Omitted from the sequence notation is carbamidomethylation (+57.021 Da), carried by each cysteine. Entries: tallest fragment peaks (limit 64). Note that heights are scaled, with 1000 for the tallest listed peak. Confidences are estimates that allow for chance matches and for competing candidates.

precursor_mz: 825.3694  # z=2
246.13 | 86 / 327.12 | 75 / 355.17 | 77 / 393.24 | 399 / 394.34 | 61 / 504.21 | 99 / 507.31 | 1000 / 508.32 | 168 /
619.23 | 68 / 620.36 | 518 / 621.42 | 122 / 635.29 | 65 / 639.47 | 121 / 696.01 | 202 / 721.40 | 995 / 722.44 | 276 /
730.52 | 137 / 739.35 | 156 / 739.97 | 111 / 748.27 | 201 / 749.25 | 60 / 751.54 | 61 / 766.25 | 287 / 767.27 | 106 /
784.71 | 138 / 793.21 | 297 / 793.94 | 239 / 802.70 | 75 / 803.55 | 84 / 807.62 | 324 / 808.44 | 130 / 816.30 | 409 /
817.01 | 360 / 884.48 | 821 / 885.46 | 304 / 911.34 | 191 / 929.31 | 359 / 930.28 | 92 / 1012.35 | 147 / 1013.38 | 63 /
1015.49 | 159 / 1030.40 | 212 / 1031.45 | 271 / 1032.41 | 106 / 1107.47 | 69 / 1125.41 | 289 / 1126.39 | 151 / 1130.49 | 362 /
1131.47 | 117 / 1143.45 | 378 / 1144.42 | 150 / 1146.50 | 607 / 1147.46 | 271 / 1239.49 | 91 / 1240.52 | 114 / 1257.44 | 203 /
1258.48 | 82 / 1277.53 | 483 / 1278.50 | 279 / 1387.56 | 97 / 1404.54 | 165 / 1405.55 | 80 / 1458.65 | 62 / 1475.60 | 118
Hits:
#1 GDSLM[+15.9949]DMYTLNFAR - fair
#2 GDSLMDM[+15.9949]YTLNFAR - speculative
Localization is not certain.
Observed mass: 1648.724 Da
Fragment matches for the first candidate:
246.13  y(2)
393.24  y(3)
507.31  y(4)
620.36  y(5)
721.40  y(6)
884.48  y(7)
1015.49  y(8)
1130.49  y(9)
1277.53  y(10)
639.47  y(10)(2+)
696.01  y(11)(2+)
739.35  y(12)(2+)
635.29  b(6)
766.25  b(7)
929.31  b(8)
1030.40  b(9)
1143.45  b(10)
1257.44  b(11)
1404.54  b(12)
1475.60  b(13)
730.52  y(12)-18(2+)
355.17  b(4)-18
748.27  b(7)-18
911.34  b(8)-18
1012.35  b(9)-18
1125.41  b(10)-18
1239.49  b(11)-18
1240.52  b(11)-17
1387.56  b(12)-17
1458.65  b(13)-17
816.30  prec-18(2+)
394.34  y(3) M+1
508.32  y(4) M+1
621.42  y(5) M+1
722.44  y(6) M+1
767.27  b(7) M+1
885.46  y(7) M+1
930.28  b(8) M+1
1126.39  b(10)-18 M+1
1131.47  y(9) M+1
1144.42  b(10) M+1
1258.48  b(11) M+1
1278.50  y(10) M+1
1405.55  b(12) M+1

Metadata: Conditions of this sample: run type: standard; material: synthetic tryptic peptide pool. MS/MS on Orbitrap Fusion ETD, fragmentation by CID. The fragment scans are low resolution (about ±0.5 m/z). Origin: chemical peptide synthesis.